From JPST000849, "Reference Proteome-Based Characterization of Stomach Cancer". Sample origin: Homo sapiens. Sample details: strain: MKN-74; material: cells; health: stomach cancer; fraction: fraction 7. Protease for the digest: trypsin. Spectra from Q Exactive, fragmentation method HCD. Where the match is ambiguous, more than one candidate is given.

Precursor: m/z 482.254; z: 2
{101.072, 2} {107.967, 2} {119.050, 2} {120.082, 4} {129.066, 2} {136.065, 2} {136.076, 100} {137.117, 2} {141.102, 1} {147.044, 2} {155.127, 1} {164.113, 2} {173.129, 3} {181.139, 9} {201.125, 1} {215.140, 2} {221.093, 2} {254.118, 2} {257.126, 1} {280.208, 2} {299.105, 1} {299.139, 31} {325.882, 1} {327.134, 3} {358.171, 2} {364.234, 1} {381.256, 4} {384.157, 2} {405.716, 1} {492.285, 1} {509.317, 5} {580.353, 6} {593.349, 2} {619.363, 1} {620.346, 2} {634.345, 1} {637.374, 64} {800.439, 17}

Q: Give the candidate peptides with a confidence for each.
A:
#1 YYGAQTVR(+6) (0.99)

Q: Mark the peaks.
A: immonium Q (101.072), internal-GA (129.066), immonium Y (136.076), y(1)-NH3 (164.113), internal-TV-CO (173.129), y(1) (181.139), internal-TV (201.125), internal-YG (221.093), internal-GAQ (257.126), y(2) (280.208), a(2) (299.139), b(2) (327.134), internal-GAQT (358.171), y(3)-NH3 (364.234), y(3) (381.256), b(3) (384.157), y(4)-NH3 (492.285), y(4) (509.317), y(5) (580.353), y(6)-H2O (619.363), y(6)-NH3 (620.346), y(6) (637.374), y(7) (800.439)

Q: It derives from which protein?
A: Fumarate hydratase, mitochondrial (FH, P07954), residues 67 to 74.

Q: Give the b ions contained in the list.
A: b2 and b3.

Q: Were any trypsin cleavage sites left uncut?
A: No, none.